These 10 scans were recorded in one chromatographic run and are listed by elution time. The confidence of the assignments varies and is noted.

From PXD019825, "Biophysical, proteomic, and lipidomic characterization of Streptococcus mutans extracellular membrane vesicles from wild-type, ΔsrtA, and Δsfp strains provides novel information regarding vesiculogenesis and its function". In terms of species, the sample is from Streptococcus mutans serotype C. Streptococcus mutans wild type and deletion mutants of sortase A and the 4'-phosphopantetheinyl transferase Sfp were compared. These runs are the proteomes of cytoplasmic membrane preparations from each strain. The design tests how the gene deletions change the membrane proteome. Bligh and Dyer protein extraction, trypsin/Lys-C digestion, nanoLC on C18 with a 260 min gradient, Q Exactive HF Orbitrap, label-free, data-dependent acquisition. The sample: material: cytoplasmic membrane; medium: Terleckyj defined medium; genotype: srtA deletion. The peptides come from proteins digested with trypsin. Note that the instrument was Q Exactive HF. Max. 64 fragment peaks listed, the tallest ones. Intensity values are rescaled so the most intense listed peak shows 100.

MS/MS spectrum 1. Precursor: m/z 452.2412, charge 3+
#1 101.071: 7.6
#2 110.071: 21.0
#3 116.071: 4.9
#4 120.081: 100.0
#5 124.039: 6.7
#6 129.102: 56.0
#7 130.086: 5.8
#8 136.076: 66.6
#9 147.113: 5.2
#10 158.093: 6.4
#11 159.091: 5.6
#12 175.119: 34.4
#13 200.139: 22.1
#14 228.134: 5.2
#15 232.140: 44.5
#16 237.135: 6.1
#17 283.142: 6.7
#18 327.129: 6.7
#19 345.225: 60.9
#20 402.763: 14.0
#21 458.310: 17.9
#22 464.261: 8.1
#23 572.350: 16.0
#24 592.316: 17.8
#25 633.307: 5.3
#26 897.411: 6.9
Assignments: no ion series assigned
Best match: no peptide assigned
Precursor neutral mass: 1353.702 Da

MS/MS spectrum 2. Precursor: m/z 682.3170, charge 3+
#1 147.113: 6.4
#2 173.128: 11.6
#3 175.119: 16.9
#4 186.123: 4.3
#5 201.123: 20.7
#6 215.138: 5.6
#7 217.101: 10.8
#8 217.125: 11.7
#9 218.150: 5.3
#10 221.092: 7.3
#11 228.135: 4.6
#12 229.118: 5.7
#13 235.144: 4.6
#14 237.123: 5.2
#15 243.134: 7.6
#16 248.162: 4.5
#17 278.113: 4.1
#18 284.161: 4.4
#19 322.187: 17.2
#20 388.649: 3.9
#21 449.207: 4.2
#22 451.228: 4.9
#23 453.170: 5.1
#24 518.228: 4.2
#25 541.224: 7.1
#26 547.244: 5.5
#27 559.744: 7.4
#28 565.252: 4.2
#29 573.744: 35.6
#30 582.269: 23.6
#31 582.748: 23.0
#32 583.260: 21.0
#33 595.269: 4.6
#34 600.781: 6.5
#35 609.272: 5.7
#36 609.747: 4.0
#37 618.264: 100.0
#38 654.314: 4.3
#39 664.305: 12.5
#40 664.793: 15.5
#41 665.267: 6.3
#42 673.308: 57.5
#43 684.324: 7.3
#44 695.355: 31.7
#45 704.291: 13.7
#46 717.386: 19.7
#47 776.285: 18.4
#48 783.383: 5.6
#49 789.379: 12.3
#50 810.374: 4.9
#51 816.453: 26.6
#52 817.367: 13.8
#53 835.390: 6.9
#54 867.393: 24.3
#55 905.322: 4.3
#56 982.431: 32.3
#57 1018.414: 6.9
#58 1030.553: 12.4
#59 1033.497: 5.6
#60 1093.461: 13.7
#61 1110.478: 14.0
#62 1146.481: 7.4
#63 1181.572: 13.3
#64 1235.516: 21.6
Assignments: no ion series assigned
Best match: unassigned
Precursor neutral mass: 2043.929 Da

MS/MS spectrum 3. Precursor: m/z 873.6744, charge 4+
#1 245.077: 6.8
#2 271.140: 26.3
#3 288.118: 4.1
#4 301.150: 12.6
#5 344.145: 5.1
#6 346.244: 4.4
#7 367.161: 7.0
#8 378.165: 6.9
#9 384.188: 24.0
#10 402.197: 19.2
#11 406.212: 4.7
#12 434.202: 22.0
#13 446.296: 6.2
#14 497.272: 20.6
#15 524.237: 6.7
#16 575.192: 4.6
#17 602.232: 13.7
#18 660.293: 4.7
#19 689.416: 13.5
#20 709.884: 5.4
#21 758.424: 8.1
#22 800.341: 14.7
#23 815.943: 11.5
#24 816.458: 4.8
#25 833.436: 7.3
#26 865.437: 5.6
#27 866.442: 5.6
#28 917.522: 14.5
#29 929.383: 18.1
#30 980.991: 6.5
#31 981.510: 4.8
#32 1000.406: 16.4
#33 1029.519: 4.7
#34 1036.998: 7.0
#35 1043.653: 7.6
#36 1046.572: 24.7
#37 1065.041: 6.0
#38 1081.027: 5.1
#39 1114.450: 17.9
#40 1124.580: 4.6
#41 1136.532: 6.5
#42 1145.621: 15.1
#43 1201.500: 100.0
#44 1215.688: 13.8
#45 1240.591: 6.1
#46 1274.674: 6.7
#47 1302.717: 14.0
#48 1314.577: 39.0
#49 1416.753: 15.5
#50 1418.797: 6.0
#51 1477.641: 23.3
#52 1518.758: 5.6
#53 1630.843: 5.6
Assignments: no ion series assigned
Best match: unknown
Precursor neutral mass: 3490.668 Da
Part of the spectrum fits: AAQYISNAEFESMMR/2 at m/z 874.39, with b3 271.140, b4 434.202, y6 800.341, y7 929.383, y10 1201.500, y11 1314.577, y12 1477.641

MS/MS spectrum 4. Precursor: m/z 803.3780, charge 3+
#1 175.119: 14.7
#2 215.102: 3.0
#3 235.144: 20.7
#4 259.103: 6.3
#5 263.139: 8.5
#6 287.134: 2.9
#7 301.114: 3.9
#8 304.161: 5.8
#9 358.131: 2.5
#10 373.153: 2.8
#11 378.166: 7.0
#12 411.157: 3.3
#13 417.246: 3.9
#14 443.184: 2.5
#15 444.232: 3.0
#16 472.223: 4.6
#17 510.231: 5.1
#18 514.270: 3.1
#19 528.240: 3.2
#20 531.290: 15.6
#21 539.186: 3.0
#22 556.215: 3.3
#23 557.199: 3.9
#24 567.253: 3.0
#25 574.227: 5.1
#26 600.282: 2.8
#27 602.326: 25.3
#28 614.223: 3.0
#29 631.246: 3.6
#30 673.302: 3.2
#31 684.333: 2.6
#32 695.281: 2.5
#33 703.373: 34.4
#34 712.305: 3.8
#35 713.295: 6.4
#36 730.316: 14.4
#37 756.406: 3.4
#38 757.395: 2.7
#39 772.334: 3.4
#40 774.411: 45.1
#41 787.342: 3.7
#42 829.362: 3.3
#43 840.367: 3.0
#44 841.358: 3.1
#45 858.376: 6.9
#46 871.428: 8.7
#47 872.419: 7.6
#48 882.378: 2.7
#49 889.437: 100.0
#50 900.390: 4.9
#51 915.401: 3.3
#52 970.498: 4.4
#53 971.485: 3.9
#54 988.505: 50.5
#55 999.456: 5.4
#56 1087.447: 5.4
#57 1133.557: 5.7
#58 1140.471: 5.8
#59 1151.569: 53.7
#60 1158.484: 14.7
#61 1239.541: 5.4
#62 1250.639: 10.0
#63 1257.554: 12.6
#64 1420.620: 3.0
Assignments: no ion series assigned
Best match: no peptide assigned
Precursor neutral mass: 2407.112 Da

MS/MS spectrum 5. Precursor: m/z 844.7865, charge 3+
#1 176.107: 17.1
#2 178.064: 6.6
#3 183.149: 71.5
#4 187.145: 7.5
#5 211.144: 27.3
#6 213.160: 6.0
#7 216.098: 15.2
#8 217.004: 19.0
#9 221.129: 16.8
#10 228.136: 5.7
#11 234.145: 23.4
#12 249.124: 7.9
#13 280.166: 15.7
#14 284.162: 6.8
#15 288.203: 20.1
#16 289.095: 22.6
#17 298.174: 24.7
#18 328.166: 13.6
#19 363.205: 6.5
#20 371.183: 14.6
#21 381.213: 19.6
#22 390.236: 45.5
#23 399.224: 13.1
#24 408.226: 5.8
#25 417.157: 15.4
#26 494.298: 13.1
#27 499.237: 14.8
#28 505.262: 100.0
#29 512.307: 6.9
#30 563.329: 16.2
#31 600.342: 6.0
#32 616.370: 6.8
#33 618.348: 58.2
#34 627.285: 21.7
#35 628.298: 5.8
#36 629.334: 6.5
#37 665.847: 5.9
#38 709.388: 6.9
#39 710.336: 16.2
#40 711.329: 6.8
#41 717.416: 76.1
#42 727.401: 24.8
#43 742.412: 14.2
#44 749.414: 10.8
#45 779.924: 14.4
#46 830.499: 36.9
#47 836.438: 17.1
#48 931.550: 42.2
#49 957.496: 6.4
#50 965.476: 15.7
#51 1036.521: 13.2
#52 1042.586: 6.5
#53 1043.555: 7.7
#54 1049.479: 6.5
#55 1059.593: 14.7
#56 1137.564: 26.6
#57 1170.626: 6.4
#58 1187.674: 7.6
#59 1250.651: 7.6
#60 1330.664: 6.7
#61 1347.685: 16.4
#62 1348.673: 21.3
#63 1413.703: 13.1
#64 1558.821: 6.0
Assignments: no ion series assigned
Best match: none found
Precursor neutral mass: 2531.338 Da

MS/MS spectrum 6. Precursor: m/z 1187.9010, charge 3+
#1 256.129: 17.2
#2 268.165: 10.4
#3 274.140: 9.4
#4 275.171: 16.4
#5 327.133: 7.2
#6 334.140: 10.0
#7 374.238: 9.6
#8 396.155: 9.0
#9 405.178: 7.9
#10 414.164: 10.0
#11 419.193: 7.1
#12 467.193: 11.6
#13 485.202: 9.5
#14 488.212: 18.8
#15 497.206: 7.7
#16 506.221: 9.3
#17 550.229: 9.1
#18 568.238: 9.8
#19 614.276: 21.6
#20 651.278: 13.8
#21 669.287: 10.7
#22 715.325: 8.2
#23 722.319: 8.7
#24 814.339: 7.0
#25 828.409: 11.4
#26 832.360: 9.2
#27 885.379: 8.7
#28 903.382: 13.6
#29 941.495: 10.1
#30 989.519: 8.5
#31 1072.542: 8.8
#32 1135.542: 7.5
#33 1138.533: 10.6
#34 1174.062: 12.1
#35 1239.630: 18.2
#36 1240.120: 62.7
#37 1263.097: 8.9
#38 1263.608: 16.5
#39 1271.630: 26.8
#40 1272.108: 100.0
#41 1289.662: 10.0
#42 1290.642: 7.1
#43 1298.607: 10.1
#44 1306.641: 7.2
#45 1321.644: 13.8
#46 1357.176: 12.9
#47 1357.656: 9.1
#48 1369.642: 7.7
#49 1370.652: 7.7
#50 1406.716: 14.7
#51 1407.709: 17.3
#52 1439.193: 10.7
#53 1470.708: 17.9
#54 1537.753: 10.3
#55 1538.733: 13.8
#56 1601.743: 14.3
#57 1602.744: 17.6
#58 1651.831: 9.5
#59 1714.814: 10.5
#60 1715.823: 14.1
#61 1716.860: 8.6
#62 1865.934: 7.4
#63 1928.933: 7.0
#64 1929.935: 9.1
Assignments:
1271.630,y24++
1470.708,y13
1602.744,y14 isotope
256.129,b3-H2O
1263.608,y24-NH3++ isotope
275.171,y3
1601.743,y14
1715.823,y15 isotope
903.382,b8-H2O
467.193,int. MTAY
669.287,b6-H2O
1714.814,y15
268.165,int. AVP
1298.607,y11
414.164,int. YSY
374.238,y4
485.202,int. SYYA
274.140,b3
506.221,b5-H2O
832.360,b7-H2O
1929.935,y17 isotope
396.155,int. YSY-H2O
1263.097,y24-NH3++
1370.652,y12 isotope
1369.642,y12
1135.542,y10
419.193,b4-H2O
1928.933,y17
Best match: TATYSYYAVPVAGSSDTLLMTAYM(+15.99)TNRNEVAGK
Assignment confidence: 0.90
PTMs: oxidation on M24
Backbone bonds with an ion: 11 of 32
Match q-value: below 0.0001
Precursor neutral mass: 3560.681 Da

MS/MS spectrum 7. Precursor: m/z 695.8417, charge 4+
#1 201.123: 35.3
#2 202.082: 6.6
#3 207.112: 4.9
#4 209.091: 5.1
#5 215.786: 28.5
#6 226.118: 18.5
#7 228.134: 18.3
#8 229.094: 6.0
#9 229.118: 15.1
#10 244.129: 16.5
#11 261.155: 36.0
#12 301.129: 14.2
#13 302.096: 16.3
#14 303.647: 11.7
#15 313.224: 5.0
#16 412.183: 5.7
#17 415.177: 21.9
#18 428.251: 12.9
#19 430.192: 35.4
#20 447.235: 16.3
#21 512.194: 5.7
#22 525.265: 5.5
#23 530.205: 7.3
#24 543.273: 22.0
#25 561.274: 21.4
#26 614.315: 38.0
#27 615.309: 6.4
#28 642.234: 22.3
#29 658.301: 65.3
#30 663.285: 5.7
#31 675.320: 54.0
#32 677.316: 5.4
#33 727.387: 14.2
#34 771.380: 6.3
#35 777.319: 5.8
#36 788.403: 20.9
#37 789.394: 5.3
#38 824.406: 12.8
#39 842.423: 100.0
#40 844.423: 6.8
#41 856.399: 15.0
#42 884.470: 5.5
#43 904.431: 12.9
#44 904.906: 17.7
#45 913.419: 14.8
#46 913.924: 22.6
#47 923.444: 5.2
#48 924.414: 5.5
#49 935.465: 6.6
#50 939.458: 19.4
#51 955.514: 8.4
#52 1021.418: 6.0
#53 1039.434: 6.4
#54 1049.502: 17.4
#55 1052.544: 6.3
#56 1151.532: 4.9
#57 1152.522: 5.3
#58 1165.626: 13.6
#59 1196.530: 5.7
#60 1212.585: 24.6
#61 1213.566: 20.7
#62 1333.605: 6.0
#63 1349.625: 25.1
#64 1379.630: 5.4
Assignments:
658.301,y5-NH3
675.320,y5
261.155,y2
430.192,int. DINS
1349.625,y10
1212.585,y9
913.924,y14++ isotope
561.274,y4
788.403,y6
904.906,y14-NH3++
1049.502,y8
244.129,y2-NH3
447.235,y3
856.399,y13++
913.419,y14++
904.431,y14-H2O++
824.406,b8-NH3
935.465,y7
771.380,y6-NH3
525.265,y8++
313.224,b3
Best match: ALKNGEIDINSFQHYNFLNNWNK selected as M+1
Assignment confidence: 0.90
PTMs: none
Backbone bonds with an ion: 12 of 22
Precursor neutral mass: 2779.338 Da (M+1 peak)

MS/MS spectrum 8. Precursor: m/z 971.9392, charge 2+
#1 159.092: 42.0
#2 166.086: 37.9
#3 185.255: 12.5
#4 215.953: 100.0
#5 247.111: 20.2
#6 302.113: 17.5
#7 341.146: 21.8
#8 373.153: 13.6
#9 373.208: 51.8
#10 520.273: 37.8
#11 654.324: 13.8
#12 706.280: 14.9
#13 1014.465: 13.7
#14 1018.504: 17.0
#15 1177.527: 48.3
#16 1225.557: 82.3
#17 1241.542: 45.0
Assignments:
1225.557,y10
373.208,y3
159.092,imm. W
520.273,y4
341.146,int. PDQ
247.111,b2
654.324,b6-CH4SO
373.153,int. ADW
Best match: VM(+15.99)ADWVPDQMYAFPEK
Assignment confidence: 0.85
PTMs: oxidation on M2
Backbone bonds with an ion: 4 of 15
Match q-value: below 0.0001
Precursor neutral mass: 1941.864 Da

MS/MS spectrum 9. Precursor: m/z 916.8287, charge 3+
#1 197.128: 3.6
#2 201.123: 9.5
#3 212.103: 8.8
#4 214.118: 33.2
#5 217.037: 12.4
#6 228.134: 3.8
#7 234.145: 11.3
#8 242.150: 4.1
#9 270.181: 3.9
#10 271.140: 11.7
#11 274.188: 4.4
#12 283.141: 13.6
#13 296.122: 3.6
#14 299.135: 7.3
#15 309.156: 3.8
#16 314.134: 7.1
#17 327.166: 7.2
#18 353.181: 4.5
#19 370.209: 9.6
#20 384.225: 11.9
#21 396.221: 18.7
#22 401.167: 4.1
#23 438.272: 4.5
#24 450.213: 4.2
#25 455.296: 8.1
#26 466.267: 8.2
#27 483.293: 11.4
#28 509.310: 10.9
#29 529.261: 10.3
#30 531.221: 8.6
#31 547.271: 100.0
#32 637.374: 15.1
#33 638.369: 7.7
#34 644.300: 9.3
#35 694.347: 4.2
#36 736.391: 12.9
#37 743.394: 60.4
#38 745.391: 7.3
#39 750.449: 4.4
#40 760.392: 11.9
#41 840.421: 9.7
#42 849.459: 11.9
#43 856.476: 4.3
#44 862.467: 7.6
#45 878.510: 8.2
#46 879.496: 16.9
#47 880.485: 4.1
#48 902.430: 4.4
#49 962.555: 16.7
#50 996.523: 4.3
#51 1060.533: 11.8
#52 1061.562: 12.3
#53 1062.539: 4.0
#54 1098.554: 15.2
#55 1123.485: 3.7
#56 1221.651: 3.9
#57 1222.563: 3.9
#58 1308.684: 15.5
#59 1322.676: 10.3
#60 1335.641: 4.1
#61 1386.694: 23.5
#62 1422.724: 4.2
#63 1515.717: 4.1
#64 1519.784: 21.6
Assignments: no ion series assigned
Best match: unknown
Precursor neutral mass: 2747.464 Da
Part of the spectrum fits: SLNPNSC(+57.02)VLIVDDFLK/2 at m/z 917.48, with b2 201.123, y6 736.391, y8 962.555, b10 1098.554, y10 1221.651, y11 1308.684, y12 1422.724, y13 1519.784

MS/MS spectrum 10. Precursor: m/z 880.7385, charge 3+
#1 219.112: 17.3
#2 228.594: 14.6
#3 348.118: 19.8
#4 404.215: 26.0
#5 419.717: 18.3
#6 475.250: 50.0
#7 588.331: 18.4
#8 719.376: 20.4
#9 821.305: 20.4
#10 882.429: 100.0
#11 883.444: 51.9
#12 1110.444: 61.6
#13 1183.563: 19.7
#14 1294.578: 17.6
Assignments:
882.429,y8
1110.444,b10
475.250,y5
404.215,y4
821.305,b7
719.376,y7
1183.563,y11
588.331,y6
1294.578,b12
219.112,int. FA
Best match: YGEEPNMFAALAYDSVYMIADAAK
Assignment confidence: 0.90
PTMs: none
Backbone bonds with an ion: 9 of 23
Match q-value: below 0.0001
Precursor neutral mass: 2639.194 Da